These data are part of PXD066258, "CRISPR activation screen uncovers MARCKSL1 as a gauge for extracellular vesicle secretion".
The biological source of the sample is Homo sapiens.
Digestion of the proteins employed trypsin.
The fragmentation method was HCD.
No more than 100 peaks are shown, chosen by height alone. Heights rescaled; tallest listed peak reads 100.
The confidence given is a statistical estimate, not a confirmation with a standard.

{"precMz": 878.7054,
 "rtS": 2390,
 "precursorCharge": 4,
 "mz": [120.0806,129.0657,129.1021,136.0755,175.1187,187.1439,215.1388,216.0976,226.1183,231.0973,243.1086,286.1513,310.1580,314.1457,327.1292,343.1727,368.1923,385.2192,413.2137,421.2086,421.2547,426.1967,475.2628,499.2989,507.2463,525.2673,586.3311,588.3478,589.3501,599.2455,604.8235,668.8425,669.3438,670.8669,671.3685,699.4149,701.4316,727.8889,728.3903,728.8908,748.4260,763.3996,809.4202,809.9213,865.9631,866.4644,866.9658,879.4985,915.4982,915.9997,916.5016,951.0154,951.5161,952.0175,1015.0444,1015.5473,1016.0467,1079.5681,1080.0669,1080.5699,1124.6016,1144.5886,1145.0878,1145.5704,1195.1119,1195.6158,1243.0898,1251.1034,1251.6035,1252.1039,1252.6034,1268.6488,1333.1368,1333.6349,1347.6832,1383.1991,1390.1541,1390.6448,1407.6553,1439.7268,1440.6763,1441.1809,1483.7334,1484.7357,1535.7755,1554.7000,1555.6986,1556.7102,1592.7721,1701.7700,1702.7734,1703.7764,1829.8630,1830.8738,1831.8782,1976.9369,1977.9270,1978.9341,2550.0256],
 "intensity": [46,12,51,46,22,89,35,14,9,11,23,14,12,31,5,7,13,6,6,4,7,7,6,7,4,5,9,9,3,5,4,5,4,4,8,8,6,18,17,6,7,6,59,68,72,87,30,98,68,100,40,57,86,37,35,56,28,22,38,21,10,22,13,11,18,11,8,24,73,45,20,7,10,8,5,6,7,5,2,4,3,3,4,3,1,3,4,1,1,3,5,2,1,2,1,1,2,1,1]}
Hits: {"TIYEKLASAFTEEQAVLYNQRVEEISPNIR": 0.99}
Chemical formula: C156H247N41O51
Mass error: -2.0 ppm
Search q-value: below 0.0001
Source protein: Signal recognition particle subunit SRP68 (SRP68, Q9UHB9)
Position in protein: 216-245
Protein's organism: Homo sapiens
Precursor neutral mass: 3510.792 Da
Stretches of unproven order: T1-I2, Y3-E4, K5-L6, A7-F10, T11-E12, Q20-E24, P27-I29
Annotated peaks: 120.0806 is F immonium, 136.0755 is Y immonium, 175.1187 is y_1, 187.1439 is a_2, 215.1388 is b_2, 231.0973 is internal TE, 243.1086 is internal NQ, 385.2192 is y_3-NH3, 421.2086 is internal YEK, 499.2989 is y_4, 507.2463 is b_4, 586.3311 is y_5, 668.8425 is b_12-H2O(2+), 669.3438 is b_12-H2O(2+)+i, 670.8669 is y_11(2+), 699.4149 is y_6, 727.8889 is y_12(2+), 728.3903 is y_12(2+)+i, 728.8908 is y_12(2+)+2i, 748.4260 is b_6, 809.4202 is y_13(2+), 809.9213 is y_13(2+)+i, 865.9631 is y_14(2+), 866.4644 is y_14(2+)+i, 866.9658 is y_14(2+)+2i, 915.4982 is y_15(2+), 915.9997 is y_15(2+)+i, 916.5016 is y_15(2+)+2i, 951.0154 is y_16(2+), 951.5161 is y_16(2+)+i, 952.0175 is y_16(2+)+2i, 1015.0444 is y_17(2+), 1015.5473 is y_17(2+)+i, 1016.0467 is y_17(2+)+2i, 1079.5681 is y_18(2+), 1080.0669 is y_18(2+)+i, 1080.5699 is y_18(2+)+2i, 1124.6016 is b_10, 1483.7334 is b_13, 1484.7357 is b_13+i